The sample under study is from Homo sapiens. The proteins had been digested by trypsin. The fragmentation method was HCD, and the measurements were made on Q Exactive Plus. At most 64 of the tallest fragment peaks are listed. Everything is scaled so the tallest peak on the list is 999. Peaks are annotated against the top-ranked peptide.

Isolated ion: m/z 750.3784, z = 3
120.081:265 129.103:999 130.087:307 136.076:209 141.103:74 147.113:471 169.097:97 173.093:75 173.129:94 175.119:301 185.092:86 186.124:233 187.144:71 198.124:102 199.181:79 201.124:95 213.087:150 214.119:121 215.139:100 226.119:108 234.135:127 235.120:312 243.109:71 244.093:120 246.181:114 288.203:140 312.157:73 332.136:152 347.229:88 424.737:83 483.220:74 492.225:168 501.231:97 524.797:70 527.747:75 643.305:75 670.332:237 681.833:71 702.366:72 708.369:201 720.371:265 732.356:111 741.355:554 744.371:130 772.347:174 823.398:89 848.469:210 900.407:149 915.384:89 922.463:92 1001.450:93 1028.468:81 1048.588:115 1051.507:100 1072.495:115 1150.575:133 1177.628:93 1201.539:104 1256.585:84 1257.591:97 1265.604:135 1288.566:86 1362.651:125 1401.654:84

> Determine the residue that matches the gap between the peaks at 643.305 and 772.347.
Here the gap is 129.042, a match for glutamate (E) with its residue mass of 129.043.

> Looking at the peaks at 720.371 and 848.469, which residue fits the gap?
Subtraction gives 128.098, which matches the residue mass of lysine (K) (128.095).

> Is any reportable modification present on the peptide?
No, none.

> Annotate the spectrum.
147.11 = y1 | 246.18 = y2 | 347.23 = y3 | 720.37 = y6 | 848.47 = y7 | 424.74 = y7++ | 1048.59 = y9 | 524.80 = y9++ | 1177.63 = y10 | 643.31 = b5 | 772.35 = b6 | 900.41 = b7 | 1001.45 = b8 | 501.23 = b8++ | 1072.50 = b9 | 1201.54 = b10 | 1288.57 = b11 | 1401.65 = b12 | 129.10 = y1-H2O | 130.09 = y1-NH3 | 702.37 = y6-H2O | 492.23 = b8-H2O++ | 527.75 = b9-H2O++ | 215.14 = a2 | 744.37 = prec-H2O+++

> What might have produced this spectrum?
ELRDEEQTAESIKNQMTVK
Certainty: secure

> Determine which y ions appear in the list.
y1, y2, y3, y6, y7, y9 and y10.

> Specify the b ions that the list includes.
b5, b6, b7, b8, b9, b10, b11 and b12.

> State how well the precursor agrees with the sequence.
Expected m/z 750.3741; deviation +5.7 ppm.